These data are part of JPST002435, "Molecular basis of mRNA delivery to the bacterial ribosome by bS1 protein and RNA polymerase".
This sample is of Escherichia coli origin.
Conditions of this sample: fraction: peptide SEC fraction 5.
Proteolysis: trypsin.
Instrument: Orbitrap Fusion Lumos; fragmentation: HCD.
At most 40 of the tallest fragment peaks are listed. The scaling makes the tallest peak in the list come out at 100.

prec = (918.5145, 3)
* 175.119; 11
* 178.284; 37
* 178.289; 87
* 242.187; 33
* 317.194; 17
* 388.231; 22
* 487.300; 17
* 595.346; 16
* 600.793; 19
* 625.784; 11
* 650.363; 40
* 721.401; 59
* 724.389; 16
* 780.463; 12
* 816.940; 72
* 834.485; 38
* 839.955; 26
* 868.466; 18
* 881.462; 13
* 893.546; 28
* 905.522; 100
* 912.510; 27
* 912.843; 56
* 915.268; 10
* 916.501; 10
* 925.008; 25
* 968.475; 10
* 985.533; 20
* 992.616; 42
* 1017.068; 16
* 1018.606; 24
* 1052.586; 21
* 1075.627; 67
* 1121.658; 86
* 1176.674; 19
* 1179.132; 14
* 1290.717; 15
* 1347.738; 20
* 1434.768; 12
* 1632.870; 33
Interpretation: GVLKPGVELVEPTSGNTGIALAYVAAAR, 99%
Monoisotopic mass: 2752.5123 Da | Explained intensity: 82% | Backbone bonds with an ion: 18 of 27 | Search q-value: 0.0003 | Protein: Cysteine synthase A (cysK, P0ABK6) | Position in protein: 57-84 | Observed mass: 2752.522 Da | Order taken from the database: G1-E8, P12-T13
Peaks accounted for:
* 175.119; 11 y1
* 178.284; 37 unassigned
* 178.289; 87 unassigned
* 242.187; 33 a3
* 317.194; 17 y3
* 388.231; 22 y4
* 487.300; 17 y5
* 595.346; 16 int PGVELV
* 600.793; 19 unassigned
* 625.784; 11 unassigned
* 650.363; 40 y6
* 721.401; 59 y7
* 724.389; 16 unassigned
* 780.463; 12 b8
* 816.940; 72 y17 2+
* 834.485; 38 y8
* 839.955; 26 b17 2+
* 868.466; 18 b18 2+
* 881.462; 13 y18 2+
* 893.546; 28 b9
* 905.522; 100 y9
* 912.510; 27 precursor-H2O 3+
* 912.843; 56 precursor-NH3 3+
* 915.268; 10 unassigned
* 916.501; 10 b19-NH3 2+
* 925.008; 25 b19 2+
* 968.475; 10 unassigned
* 985.533; 20 unassigned
* 992.616; 42 b10
* 1017.068; 16 b21 2+
* 1018.606; 24 y10
* 1052.586; 21 b22 2+
* 1075.627; 67 y11
* 1121.658; 86 b11
* 1176.674; 19 y12
* 1179.132; 14 unassigned
* 1290.717; 15 y13
* 1347.738; 20 y14
* 1434.768; 12 y15
* 1632.870; 33 y17